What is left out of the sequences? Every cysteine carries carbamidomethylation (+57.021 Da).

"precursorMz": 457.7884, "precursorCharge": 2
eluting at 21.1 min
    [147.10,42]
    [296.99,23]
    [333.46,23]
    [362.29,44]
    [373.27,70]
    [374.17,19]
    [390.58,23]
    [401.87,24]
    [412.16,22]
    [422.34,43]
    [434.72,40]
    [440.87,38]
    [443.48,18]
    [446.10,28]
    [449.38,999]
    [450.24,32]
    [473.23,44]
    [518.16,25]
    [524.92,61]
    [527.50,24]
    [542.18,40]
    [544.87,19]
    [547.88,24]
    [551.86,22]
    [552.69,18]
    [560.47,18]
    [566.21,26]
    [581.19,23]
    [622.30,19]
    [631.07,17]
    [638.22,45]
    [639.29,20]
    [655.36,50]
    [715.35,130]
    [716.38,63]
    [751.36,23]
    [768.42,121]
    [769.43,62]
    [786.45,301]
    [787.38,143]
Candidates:
  KANVELIK, 0.99
Mods: none | Mass error: +2.8 ppm | Share of listed intensity explained: 35% | Bond coverage: 5 of 7 | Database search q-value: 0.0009 | Measured neutral mass: 913.562 Da
Marked peaks:
m/z 147.10: y(1)+
m/z 373.27: y(3)+
m/z 374.17: y(3)+ 13C
m/z 542.18: b(5)+
m/z 655.36: b(6)+
m/z 715.35: y(6)+
m/z 716.38: y(6)+ 13C
m/z 751.36: b(7)-NH3+
m/z 768.42: b(7)+
m/z 786.45: y(7)+
m/z 787.38: y(7)+ 13C

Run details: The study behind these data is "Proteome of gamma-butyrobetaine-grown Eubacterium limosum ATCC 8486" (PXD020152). The biological material was derived from Eubacterium limosum. Proteome of Eubacterium limosum grown on gamma-butyrobetaine to identify enzymes for its demethylation. Four biological replicate cultures were analyzed; comparison to lactate-grown cells comes from earlier datasets. The sample: strain: ATCC 8486; genome: CP019962.1; material: cells; treatment: gamma-butyrobetaine as growth substrate; dose: 50 mM; medium: defined anaerobic low salt medium. Digestion was done with trypsin. Acquired on Orbitrap Fusion. Fragments were measured at unit resolution, so match them within 0.5 m/z.